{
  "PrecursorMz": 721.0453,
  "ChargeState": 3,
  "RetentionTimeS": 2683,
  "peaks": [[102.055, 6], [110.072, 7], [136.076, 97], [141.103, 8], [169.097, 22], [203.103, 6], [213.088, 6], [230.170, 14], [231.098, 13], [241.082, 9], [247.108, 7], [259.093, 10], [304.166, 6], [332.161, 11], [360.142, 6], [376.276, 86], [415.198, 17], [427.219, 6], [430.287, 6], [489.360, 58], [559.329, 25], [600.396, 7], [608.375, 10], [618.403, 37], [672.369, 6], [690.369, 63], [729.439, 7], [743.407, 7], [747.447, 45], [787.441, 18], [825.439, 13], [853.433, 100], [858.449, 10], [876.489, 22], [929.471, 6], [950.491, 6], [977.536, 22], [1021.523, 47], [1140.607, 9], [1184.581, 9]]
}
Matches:
1) [+229.1629]-TVEMYPAYTEEELK[+229.1629]	0.99
Mods: a TMT 6/10/11-plex tag on the N-terminus and a TMT 6/10/11-plex tag on K14; Monoisotopic mass: 2160.1066 Da; Backbone bonds with an ion: 12 of 13; Protein match: Nucleobindin-1 (Nucb1, Q63083); Location: 334-347; Species: Rattus norvegicus; Residues the ladder does not order: T1-V2
Fragment matches: immonium E (102.06), immonium Y (136.08), internal-PA-CO (141.10), internal-PA (169.10), internal-TE-CO (203.10), internal-TE-H2O (213.09), whole tag (230.17), internal-TE (231.10), internal-EE-H2O (241.08), internal-EE (259.09), internal-YPA (332.16), internal-TEE (360.14), y1 (376.28), b2 (430.29), y2 (489.36), b3 (559.33), y3-H2O (600.40), y3 (618.40), b4 (690.37), y4-H2O (729.44), y4 (747.45), a5 (825.44), b5 (853.43), y5 (876.49), b6 (950.49), y6 (977.54), b7 (1021.52), y7 (1140.61), b8 (1184.58)

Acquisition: Sample source (organism): Rattus norvegicus. The enzyme used for digestion was trypsin. Fragment spectra were generated by HCD and measured on Q Exactive HF.